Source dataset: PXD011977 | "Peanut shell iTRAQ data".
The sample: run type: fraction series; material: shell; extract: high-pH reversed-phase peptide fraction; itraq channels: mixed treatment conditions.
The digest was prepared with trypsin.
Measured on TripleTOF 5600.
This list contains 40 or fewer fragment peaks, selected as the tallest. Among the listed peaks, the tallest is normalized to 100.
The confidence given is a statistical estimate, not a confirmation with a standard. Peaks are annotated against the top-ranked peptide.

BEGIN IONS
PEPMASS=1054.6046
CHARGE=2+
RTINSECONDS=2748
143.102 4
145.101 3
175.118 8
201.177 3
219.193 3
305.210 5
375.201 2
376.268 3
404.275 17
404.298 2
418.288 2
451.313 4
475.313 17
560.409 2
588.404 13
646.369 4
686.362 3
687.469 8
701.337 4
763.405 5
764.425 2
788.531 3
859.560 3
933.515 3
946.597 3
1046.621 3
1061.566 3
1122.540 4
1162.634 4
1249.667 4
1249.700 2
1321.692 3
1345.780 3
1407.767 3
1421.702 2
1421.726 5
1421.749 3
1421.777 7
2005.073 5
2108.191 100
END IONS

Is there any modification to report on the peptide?
Yes. Reportable: an iTRAQ 8-plex tag on the N-terminus.

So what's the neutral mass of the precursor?
The calculation (m/z − 1.00728) × 2 returns 2107.195 Da.

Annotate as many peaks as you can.
- 175.118: y1+ +R
- 375.201: y3+ +AE
- 763.405: y7+
- 933.515: y9+ +GI
- 1061.566: y10+ +Q
- 1162.634: y11+ +T
- 1249.667: y12+ +S
- 1421.749: y14+ +TA
- 404.275: b1+ +(itraq8)-V
- 475.313: b2+ +A
- 588.404: b3+ +I
- 687.469: b4+ +V
- 788.531: b5+ +T
- 859.560: b6+ +A
- 946.597: b7+ +S
- 1345.780: b11+
- 560.409: a3+
- 2108.191: precursor+
- 305.210: whole tag

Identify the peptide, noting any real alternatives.
#1 (itraq8)-VAIVTASTQGIGFAIAER	0.99

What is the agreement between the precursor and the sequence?
Error in ppm: +0.1 (calculated m/z 1054.6045).

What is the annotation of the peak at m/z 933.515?
The ion y9+ accounts for m/z 933.515: the last 9 residues (GIGFAIAER), charge 1+.

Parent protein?
Tropinone reductase-like 3 (Ahy_B01g056088, A0A445AY07), residues 9 to 26.

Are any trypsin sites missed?
None.